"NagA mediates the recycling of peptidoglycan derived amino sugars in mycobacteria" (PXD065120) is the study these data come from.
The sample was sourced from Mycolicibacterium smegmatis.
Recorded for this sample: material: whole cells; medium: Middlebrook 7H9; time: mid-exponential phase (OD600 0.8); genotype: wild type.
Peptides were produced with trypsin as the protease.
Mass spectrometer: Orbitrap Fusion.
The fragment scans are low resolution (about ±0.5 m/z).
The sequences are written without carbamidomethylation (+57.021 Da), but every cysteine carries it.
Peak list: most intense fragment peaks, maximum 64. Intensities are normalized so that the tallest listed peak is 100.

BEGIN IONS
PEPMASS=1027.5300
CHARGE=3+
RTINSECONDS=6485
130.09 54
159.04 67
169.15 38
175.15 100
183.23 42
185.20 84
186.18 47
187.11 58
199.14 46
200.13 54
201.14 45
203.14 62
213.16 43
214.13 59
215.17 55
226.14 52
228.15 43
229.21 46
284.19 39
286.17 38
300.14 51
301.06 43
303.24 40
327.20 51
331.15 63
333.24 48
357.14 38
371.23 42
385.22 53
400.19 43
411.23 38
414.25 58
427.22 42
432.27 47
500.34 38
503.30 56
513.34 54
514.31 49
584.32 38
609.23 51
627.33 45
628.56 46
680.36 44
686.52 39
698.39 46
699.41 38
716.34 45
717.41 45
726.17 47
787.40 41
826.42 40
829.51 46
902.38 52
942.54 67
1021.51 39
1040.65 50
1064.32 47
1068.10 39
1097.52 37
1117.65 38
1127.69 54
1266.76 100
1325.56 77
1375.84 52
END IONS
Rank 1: MAQTGSSLAELADAMHSLPQVLINVAVADK
Match confidence: 90%
Formula: C132H222N36O44S2 | Monoisotopic mass: 3079.5682 Da | Mass error: -0.0 ppm | Matched intensity: 28% | Cleavages seen: 10 of 29 | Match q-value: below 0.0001 | Measured neutral mass: 3079.568 Da | Order taken from the database: M1-A2, T4-A9, E10-L18, P19-V21, N24-V25, A28-K30
Marked peaks:
a2 175.15
b2 203.14
a3 303.24
b3 331.15
y3 333.24
y4 432.27
y5 503.30
y7 716.34
y8 829.51
y9 942.54
prec-H2O³⁺ 1021.51
y21²⁺ 1117.65
y12 1266.76
y26²⁺ or b26²⁺ 1325.56
y27²⁺ 1375.84